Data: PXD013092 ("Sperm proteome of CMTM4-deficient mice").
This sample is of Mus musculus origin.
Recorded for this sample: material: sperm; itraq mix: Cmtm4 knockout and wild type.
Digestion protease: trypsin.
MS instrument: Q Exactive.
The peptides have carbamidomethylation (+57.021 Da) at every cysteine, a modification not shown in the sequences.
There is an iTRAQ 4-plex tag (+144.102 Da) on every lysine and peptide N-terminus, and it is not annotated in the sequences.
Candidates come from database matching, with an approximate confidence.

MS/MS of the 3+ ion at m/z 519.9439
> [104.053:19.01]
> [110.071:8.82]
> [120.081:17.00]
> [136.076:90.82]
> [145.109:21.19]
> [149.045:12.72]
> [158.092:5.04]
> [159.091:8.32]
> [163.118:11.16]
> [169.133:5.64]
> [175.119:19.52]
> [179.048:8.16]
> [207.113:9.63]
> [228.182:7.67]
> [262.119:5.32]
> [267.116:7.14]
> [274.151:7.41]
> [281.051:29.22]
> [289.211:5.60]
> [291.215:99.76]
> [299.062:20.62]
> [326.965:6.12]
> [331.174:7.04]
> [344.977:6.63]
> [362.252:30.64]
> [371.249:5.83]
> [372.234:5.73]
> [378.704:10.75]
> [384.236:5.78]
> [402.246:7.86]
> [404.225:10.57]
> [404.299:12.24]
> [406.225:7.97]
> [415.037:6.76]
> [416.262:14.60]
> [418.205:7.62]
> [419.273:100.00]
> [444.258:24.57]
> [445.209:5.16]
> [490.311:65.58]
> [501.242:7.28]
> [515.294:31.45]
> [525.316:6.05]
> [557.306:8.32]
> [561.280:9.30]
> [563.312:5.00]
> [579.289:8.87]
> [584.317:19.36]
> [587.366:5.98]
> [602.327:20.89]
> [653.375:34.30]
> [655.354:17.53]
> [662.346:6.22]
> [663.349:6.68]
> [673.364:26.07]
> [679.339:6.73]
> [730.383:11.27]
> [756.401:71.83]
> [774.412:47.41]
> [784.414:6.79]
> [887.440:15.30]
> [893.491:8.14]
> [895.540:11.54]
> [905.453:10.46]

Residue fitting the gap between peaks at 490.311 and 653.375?
Observed 163.064, residue mass 163.063, matched to tyrosine (Y).

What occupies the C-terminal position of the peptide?
Lysine (K)

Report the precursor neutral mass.
(m/z − 1.00728) × 3 = 1556.810 Da.

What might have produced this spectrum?
EGIASATMYAGAK
Confidence: near certain, 99%

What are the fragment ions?
291.215: y1
362.252: y2
419.273: y3
490.311: y4
653.375: y5
784.414: y6
274.151: b1
331.174: b2
444.258: b3
515.294: b4
602.327: b5
673.364: b6
774.412: b7
905.453: b8
402.246: y3-NH3
584.317: b5-H2O
655.354: b6-H2O
756.401: b7-H2O
887.440: b8-H2O
416.262: a3
104.053: immonium M
136.076: immonium Y
145.109: tag ion

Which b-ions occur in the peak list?
b1, b2, b3, b4, b5, b6, b7 and b8.

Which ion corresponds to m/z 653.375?
m/z 653.375 = y5; the last 5 residues (YAGAK), charge 1+.

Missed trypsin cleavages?
No missed cleavages.